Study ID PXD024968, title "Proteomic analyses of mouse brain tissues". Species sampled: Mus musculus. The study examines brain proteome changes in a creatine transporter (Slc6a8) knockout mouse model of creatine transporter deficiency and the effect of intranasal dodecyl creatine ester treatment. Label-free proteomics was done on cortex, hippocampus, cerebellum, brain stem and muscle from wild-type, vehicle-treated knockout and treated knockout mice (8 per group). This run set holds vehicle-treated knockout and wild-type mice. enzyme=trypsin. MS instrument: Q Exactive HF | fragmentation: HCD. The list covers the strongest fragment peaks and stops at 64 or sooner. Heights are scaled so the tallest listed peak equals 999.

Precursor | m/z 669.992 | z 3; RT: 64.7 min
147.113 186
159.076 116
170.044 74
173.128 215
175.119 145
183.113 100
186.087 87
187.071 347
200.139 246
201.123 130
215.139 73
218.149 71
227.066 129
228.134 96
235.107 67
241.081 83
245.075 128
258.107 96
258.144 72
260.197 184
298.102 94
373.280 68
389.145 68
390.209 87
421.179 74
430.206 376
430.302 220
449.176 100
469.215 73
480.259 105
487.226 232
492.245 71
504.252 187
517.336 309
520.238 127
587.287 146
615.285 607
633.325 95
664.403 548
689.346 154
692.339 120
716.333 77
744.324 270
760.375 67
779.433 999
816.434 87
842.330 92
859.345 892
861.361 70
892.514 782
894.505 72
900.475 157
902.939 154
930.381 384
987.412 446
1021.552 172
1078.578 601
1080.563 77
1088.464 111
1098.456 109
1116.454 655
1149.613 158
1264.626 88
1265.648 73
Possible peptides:
* RSGEGQEDAGELDFSGLLK: high
Modifications: none | Theoretical neutral mass: 2006.9545 Da | Explained intensity: 74% | Bonds covered: 15 of 18 | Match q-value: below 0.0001 | Source protein: Myosin-binding protein C, slow-type (Mybpc1, A0A571BEN1) | Residues whose order the peaks leave open: R1-E4
Peak annotations:
m/z 779.433: y7
m/z 859.345: b8
m/z 892.514: y8
m/z 1116.454: b11
m/z 615.285: b6
m/z 1078.578: y10
m/z 664.403: y6
m/z 987.412: b10
m/z 930.381: b9
m/z 430.206: b4
m/z 187.071: internal-GE
m/z 517.336: y5
m/z 744.324: b7
m/z 487.226: b5
m/z 430.302: y4
m/z 147.113: y1
m/z 260.197: y2
m/z 1021.552: y9
m/z 1149.613: y11
m/z 587.287: a6
m/z 227.066: internal-ED-H2O
m/z 245.075: internal-ED
m/z 159.076: internal-GE-CO
m/z 1088.464: a11
m/z 258.107: internal-QE
m/z 842.330: b8-NH3
m/z 186.087: internal-GQ
m/z 716.333: a7
m/z 421.179: b8-H2O^2+
m/z 469.215: b5-H2O
m/z 258.144: internal-SGL
m/z 373.280: y3
m/z 235.107: internal-FS